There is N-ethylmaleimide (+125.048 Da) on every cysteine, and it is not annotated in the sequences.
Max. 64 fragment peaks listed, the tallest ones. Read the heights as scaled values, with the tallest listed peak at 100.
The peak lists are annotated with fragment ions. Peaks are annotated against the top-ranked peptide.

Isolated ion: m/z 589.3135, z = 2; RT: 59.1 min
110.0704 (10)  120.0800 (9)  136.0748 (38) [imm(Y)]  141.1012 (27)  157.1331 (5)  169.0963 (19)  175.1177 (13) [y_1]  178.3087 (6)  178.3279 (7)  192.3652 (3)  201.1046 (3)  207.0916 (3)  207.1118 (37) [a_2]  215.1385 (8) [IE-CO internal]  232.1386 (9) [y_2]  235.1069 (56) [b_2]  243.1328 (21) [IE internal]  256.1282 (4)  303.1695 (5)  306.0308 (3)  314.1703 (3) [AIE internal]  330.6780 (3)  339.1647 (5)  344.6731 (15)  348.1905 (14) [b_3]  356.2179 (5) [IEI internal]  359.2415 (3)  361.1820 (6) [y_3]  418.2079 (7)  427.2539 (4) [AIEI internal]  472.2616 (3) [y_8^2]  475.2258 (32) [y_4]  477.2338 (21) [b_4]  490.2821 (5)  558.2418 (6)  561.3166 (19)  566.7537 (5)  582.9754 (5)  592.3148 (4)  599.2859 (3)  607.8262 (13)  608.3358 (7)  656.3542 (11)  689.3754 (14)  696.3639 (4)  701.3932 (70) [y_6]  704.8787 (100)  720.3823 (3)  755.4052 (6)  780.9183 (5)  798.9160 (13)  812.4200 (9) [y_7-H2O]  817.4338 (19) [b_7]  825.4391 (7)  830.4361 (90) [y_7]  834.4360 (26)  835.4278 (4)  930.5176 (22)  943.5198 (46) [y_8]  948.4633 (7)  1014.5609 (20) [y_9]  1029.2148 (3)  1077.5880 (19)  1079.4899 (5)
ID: YAIEILNEGR, 99%
Chemical formula: C52H84N14O17 | Error: -1.2 ppm | Intensity explained: 54% | Bond coverage: 8 of 9 | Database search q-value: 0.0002

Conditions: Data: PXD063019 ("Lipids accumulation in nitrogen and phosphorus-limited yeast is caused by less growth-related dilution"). Organisms in this study: Yarrowia lipolytica and Rhodotorula toruloides. Conditions of this sample: strain: IFO0880; material: cells; method: label-free data-dependent acquisition, Orbitrap Fusion Lumos. Protein digestion was performed with trypsin. Fragmentation mode: HCD.